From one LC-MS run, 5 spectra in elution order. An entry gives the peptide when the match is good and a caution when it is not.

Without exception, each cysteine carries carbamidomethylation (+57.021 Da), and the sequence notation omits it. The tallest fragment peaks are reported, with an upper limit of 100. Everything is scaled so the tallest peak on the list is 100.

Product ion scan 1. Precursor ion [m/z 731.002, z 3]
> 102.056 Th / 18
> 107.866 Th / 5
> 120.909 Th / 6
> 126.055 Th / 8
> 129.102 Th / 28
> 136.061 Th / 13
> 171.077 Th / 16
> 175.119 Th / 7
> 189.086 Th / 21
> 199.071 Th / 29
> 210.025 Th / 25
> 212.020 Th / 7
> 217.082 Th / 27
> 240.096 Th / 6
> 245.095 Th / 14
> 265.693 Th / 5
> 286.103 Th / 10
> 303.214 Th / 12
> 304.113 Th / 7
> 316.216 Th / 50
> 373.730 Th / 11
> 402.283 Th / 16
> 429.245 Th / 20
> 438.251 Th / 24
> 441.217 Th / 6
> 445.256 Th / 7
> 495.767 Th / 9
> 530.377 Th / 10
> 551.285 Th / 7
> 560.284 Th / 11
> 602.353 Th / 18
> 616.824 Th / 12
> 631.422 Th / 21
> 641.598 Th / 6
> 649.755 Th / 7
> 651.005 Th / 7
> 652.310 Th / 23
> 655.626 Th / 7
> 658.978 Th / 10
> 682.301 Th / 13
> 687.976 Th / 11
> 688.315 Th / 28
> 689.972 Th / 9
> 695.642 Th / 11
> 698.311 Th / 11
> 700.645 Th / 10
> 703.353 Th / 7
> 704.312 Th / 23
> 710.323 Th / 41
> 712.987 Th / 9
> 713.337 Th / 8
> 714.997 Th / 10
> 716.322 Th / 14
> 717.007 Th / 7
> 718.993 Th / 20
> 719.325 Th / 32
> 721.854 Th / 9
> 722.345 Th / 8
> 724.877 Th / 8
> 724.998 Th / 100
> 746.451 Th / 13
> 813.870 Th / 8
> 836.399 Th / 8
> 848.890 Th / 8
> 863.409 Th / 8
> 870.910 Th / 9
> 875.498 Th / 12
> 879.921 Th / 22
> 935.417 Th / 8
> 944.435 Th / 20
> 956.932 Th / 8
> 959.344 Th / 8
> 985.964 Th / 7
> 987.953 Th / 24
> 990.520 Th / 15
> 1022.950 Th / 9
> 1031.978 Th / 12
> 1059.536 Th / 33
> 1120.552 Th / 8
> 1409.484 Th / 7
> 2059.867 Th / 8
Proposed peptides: unidentified
Neutral mass: 2189.984 Da

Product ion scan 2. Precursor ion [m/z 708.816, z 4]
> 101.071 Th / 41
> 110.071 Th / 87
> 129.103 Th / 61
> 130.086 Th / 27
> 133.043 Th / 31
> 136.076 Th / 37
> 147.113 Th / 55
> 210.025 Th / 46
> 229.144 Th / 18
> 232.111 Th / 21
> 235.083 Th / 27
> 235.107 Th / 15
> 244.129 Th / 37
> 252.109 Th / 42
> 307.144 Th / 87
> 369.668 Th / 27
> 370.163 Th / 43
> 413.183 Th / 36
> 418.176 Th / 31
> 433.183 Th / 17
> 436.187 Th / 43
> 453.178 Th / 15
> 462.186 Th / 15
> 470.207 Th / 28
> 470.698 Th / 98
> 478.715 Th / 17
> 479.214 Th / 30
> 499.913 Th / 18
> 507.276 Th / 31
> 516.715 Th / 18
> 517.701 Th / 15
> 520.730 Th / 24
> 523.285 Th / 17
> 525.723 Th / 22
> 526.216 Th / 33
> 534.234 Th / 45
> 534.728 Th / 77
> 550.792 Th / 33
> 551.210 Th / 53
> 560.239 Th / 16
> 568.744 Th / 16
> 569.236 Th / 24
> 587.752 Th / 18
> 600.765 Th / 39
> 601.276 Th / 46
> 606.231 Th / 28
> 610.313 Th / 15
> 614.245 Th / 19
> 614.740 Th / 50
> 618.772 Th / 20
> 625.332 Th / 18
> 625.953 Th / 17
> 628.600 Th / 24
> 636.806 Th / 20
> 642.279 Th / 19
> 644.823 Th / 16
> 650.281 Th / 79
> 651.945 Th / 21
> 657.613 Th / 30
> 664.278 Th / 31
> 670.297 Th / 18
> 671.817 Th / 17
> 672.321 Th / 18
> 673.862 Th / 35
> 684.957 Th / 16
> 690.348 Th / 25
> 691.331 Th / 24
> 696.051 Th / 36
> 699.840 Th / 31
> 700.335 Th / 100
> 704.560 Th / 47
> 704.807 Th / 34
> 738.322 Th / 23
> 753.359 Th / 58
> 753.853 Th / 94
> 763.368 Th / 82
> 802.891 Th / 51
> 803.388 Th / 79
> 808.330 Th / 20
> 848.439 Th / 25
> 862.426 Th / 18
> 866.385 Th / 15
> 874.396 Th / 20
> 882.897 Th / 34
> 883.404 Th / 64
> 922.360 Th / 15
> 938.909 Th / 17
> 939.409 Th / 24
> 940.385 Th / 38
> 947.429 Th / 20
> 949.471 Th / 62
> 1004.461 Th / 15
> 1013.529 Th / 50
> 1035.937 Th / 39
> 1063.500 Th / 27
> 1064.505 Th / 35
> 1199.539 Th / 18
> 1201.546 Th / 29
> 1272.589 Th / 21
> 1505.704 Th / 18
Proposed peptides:
  NHRESNSNQCVYAAHN[Deamidated]SVIVDECK | strong
Modified residues: deamidation on N16; Bond coverage: 19 of 23; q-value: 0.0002; Protein's organism: Homo sapiens; Neutral mass: 2831.235 Da
Assignments: imm. Q 101.071, imm. H 110.071, y1-H2O 129.103, y1-NH3 130.086, imm. C(cam) 133.043, imm. Y 136.076, y1 147.113, b2-NH3 235.083, int. YA 235.107, b2 252.109, y2 307.144, b6++ 369.668, b7++ 413.183, y3-H2O 418.176, y3 436.187, b8++ 470.207, b9-NH3++ 525.723, b9++ 534.234, y4 551.210, y10++ 601.276, b10++ 614.245, b16+++ 628.600, y11++ 636.806, y5 650.281, b17+++ 657.613, y12++ 672.321, parent-NH3++++ 704.560, parent-NH3++++ M+1 704.807, b6 738.322, y13++ 753.853, y6 763.368, y14++ 803.388, b7-NH3 808.330, y7 862.426, y15-H2O++ 874.396, y15++ 883.404, b8-NH3 922.360, y16-NH3++ 938.909, b8 939.409, y16++ 947.429, y8 949.471, y17++ 1004.461, y9 1064.505, y10 1201.546, y11 1272.589

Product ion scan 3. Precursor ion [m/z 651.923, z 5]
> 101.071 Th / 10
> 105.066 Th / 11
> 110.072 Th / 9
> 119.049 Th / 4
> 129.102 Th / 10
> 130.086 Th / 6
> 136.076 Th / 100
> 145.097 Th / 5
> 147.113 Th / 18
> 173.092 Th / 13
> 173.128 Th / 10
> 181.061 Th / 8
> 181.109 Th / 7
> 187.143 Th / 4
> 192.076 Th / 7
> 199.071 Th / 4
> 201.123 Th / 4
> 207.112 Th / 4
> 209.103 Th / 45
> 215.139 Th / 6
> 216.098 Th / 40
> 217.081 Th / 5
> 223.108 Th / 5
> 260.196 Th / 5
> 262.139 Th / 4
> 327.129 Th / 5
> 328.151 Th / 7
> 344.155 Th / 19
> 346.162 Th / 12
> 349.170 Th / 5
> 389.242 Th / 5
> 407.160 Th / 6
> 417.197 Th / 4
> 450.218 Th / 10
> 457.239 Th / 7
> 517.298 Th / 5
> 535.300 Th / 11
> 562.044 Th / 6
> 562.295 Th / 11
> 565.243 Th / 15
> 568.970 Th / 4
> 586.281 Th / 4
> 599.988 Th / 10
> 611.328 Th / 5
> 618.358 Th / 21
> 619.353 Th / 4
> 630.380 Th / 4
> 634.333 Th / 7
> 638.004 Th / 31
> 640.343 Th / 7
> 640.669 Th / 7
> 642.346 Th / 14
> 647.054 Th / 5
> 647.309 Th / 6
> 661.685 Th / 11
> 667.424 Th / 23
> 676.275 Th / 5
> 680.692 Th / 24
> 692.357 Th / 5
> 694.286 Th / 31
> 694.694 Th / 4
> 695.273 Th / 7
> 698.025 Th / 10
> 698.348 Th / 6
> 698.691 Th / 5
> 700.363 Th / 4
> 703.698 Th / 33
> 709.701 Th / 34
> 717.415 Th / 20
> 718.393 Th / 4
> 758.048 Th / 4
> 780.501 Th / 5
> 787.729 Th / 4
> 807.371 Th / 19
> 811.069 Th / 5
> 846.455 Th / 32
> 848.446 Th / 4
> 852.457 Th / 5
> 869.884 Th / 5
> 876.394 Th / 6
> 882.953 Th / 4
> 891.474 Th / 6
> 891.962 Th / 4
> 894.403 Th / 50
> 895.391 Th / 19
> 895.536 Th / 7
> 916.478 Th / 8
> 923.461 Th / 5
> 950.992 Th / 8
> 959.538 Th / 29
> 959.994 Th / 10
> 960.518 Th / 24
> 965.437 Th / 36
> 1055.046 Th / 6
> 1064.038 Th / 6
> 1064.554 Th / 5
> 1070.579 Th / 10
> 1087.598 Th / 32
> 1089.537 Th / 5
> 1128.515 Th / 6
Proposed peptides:
  AHHAAGQSVRSGRLGAGALNAGSYASLEDTSDK picked at isotope +1 | strong
  AHHAAGQSVRSGRLGAGALN[Deamidated]AGSYASLEDTSDK | very weak
Modified residues: none; Bond coverage: 18 of 32; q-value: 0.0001; Protein's organism: Homo sapiens; Neutral mass: 3254.579 Da (M+1 peak)
Assignments under the best match: imm. Q 101.071, imm. H 110.072, y1-H2O 129.102, y1-NH3 130.086, imm. Y 136.076, y1 147.113, int. SL-CO 173.128, a2 181.109, int. DT-H2O 199.071, int. SL 201.123, b2 209.103, int. QS 216.098, int. DT 217.081, y2 262.139, b3-H2O 328.151, int. AGQS 344.155, b3 346.162, y3 349.170, b4 417.197, y4 450.218, b18+++ 562.295, y5 565.243, b19+++ 599.988, b20+++ 638.004, b21+++ 661.685, y6-H2O 676.275, b22+++ 680.692, y6 694.286, b23+++ 709.701, b25+++ 787.729, y7 807.371, y8-H2O 876.394, y8 894.403, y9 965.437, b23-H2O++ 1055.046, b23++ 1064.038, y10 1128.515

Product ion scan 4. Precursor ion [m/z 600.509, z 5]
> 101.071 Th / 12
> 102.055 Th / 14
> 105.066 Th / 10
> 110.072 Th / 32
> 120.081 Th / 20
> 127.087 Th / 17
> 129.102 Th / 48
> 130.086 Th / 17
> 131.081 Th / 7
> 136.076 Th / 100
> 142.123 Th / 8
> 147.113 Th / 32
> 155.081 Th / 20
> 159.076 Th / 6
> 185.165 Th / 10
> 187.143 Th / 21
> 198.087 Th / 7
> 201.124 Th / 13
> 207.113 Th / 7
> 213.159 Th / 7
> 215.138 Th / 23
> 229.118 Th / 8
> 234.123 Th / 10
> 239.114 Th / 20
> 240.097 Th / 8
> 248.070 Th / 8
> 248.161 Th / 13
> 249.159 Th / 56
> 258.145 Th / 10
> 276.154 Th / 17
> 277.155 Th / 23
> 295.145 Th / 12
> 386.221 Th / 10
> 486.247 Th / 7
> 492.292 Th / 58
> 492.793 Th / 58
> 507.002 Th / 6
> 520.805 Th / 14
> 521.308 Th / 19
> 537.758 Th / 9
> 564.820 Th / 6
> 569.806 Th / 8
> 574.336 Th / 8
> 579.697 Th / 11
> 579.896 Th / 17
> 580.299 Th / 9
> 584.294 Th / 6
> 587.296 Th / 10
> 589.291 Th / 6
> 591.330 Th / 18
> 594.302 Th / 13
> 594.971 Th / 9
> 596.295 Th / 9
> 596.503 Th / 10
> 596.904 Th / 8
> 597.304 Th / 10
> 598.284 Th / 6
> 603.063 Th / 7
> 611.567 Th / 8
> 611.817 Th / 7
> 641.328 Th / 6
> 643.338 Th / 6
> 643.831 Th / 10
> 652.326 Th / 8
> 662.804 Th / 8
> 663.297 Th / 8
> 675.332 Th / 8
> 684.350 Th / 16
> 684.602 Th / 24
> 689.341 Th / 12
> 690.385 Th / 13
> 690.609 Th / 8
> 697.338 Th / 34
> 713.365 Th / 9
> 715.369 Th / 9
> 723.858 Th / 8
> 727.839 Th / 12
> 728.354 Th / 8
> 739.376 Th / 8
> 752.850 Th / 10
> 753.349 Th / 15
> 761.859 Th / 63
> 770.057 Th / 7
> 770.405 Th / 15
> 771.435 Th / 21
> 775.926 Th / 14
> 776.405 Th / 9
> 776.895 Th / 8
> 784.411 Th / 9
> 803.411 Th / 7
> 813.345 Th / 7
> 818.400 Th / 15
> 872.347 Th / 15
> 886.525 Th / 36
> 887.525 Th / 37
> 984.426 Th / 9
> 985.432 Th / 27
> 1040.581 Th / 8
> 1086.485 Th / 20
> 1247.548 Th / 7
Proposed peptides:
  THNVHVEIEQRWHQVETTPLREEK picked at isotope +3 | strong
Modified residues: none; Bond coverage: 9 of 23; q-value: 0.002; Protein's organism: Homo sapiens; Neutral mass: 2997.509 Da (M+3 peak)
Assignments: imm. Q 101.071, imm. E 102.055, imm. H 110.072, y1-H2O 129.102, y1-NH3 130.086, y1 147.113, b2 239.114, y2-H2O 258.145, y2 276.154, b5++ 295.145, y6++ 386.221, y23^5 579.697, y23^5 M+1 579.896, b5 589.291, b10++ 594.302, parent-H2O^5 596.295, parent-NH3^5 596.503, y16+++ 689.341, y18+++ 770.057, y6 771.435, y13-NH3++ 818.400

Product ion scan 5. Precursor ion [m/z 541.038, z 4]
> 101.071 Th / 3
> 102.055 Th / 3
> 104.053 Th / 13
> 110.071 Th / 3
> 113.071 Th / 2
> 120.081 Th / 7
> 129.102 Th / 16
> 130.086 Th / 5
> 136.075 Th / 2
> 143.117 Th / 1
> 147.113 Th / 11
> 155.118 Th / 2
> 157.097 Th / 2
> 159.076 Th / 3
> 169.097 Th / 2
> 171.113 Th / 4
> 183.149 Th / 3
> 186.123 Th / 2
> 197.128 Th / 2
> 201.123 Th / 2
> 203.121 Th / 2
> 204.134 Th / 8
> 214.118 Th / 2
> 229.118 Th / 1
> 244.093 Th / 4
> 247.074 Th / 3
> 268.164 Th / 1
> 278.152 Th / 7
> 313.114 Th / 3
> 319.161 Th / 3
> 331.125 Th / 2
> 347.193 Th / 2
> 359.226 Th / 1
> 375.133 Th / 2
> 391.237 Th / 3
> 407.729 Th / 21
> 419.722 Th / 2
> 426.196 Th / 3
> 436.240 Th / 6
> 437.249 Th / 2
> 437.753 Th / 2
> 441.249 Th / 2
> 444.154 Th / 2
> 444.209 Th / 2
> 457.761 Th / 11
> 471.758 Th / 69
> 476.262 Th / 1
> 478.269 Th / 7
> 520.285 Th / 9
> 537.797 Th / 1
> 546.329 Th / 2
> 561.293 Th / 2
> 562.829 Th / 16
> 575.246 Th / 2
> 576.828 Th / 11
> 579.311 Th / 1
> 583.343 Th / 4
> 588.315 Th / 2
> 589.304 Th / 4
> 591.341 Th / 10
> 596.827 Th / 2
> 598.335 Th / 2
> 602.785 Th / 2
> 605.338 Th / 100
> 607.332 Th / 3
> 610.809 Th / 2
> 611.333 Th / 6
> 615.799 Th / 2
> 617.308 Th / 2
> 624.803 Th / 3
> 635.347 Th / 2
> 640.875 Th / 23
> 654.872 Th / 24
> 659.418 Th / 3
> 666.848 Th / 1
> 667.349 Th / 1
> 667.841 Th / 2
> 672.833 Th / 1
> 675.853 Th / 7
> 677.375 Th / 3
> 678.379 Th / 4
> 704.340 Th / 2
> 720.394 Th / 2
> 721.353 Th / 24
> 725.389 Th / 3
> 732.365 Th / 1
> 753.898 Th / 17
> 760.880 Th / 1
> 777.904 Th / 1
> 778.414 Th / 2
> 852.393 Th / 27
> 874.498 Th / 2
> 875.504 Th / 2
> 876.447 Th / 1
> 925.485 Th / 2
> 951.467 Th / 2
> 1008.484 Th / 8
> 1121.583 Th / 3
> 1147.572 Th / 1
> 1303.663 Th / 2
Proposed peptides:
  RVSRSLDGAPIGVMDQSLMK picked at isotope +1 | very strong
Modified residues: none; Bond coverage: 13 of 19; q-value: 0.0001; Protein's organism: Homo sapiens; Neutral mass: 2160.123 Da (M+1 peak)
Assignments: imm. Q 101.071, imm. M 104.053, b2-NH3++ 120.081, y1-H2O 129.102, y1-NH3 130.086, int. IG-CO 143.117, y1 147.113, int. GV 157.097, int. AP 169.097, int. IG 171.113, int. SL 201.123, int. LD 229.118, int. DQ 244.093, int. MD 247.074, int. PIG 268.164, y2 278.152, int. DQS-H2O 313.114, int. DQS 331.125, b10+++ 347.193, int. MDQ 375.133, y3 391.237, b7++ 407.729, b8++ 436.240, int. DQSL 444.209, b9++ 471.758, y4 478.269, b10++ 520.285, y10++ 561.293, b11++ 576.828, y5-H2O 588.315, y5-NH3 589.304, b12-NH3++ 596.827, b12++ 605.338, b13++ 654.872, b14++ 720.394, y6 721.353, b15++ 777.904, y7 852.393, b17-H2O++ 876.447, b9-NH3 925.485, y8 951.467, y9 1008.484

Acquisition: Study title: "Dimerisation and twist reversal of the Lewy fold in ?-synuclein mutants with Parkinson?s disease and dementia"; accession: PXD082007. Sample: Homo sapiens. The peptides result from digestion with trypsin. The peptide ions were fragmented by HCD.